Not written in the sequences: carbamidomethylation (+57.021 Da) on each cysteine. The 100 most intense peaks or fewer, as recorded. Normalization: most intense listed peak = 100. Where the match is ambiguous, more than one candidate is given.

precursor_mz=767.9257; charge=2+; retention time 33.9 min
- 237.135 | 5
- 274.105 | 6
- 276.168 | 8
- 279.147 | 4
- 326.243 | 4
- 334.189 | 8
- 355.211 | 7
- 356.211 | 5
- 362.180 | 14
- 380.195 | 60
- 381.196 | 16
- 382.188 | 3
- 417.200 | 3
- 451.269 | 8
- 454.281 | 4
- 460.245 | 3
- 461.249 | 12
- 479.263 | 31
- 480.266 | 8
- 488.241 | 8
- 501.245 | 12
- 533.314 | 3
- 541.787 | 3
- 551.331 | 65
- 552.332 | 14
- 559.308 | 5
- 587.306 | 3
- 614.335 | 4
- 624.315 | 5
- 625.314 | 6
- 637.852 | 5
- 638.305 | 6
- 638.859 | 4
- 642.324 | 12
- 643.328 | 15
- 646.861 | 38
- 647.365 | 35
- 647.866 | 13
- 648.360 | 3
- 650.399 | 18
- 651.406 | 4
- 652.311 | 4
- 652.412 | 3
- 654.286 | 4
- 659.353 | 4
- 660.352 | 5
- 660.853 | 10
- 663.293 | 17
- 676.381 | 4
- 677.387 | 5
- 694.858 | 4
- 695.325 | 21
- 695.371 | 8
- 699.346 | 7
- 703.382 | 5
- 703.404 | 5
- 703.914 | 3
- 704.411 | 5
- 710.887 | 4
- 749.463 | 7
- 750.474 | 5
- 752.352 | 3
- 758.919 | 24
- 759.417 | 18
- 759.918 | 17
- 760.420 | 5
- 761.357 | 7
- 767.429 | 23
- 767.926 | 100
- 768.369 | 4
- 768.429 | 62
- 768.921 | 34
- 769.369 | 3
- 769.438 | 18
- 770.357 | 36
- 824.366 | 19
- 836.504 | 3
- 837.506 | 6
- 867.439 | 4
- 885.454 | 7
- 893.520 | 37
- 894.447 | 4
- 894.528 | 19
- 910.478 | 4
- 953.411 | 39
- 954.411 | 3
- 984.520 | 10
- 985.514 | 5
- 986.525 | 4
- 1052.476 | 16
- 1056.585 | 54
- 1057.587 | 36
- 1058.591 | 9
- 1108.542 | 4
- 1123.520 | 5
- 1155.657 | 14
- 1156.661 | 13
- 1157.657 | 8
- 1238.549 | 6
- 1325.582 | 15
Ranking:
1) ELHVYGSVVPVHAK (99%)
Peak annotations:
mz,ion
767.926,p 2+
551.331,y(5)
768.429,p 2+ iso1
380.195,b(3)
1056.585,y(10)
646.861,y(12) 2+
893.520,y(9)
1057.587,y(10) iso1
647.365,y(12) 2+ iso1
479.263,b(4)
758.919,p-H2O 2+
894.528,y(9) iso1
759.417,p-H2O 2+ iso1
650.399,y(6)
759.918,p-H2O 2+ iso2
381.196,b(3) iso1
552.332,y(5) iso1
362.180,b(3)-H2O
1155.657,y(11)
1156.661,y(11) iso1
647.866,y(12) 2+ iso2
642.324,b(5)
461.249,b(4)-H2O
984.520,b(9)
1058.591,y(10) iso2
451.269,a(4)
334.189,int PVH
1157.657,y(11) iso2
480.266,b(4) iso1
699.346,b(6)
355.211,y(3)
885.454,b(8)
749.463,y(7)
703.404,y(13) 2+
637.852,y(12)-H2O 2+
237.135,int HV
624.315,b(5)-H2O
760.420,p-H2O 2+ iso3
651.406,y(6) iso1
614.335,a(5)
454.281,y(4)
867.439,b(8)-H2O
659.353,b(12) 2+
836.504,y(8)
652.412,y(6) iso2

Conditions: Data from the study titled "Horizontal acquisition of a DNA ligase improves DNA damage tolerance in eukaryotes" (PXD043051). organism=Adineta vaga. Proteolytic enzyme: trypsin. Data were collected on timsTOF Pro.